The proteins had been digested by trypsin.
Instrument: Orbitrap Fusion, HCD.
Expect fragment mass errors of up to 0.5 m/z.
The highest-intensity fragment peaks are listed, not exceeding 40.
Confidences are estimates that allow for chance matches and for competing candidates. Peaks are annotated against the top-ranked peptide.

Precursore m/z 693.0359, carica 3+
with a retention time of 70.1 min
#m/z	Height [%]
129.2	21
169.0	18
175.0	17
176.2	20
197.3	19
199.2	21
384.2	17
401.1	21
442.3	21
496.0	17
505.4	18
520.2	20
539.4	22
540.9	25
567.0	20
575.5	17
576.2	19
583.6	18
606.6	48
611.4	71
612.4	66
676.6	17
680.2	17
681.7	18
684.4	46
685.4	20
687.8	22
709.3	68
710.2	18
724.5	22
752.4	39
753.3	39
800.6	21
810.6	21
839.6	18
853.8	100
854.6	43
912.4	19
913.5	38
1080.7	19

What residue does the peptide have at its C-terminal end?
Arginine [R].

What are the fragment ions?
| m/z | ion |
|---|---|
| 175.0 | y1 |
| 401.1 | y3 |
| 611.4 | y5 |
| 724.5 | y6 |
| 583.6 | y11 2+ |
| 684.4 | b6 |
| 912.4 | b8 |
| 505.4 | b9 2+ |
| 1080.7 | b10 |
| 540.9 | b10 2+ |
| 576.2 | b11 2+ |
| 384.2 | y3-NH3 |
| 129.2 | a1 |
| 685.4 | b6 isotope |

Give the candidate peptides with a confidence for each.
RTPTLDIDPAASDLPLPER, almost certain

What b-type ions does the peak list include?
b6, b8, b9, b10 and b11.

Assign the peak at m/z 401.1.
The signal at m/z 401.1 is annotated y3: the last 3 residues (PER), charge 1+.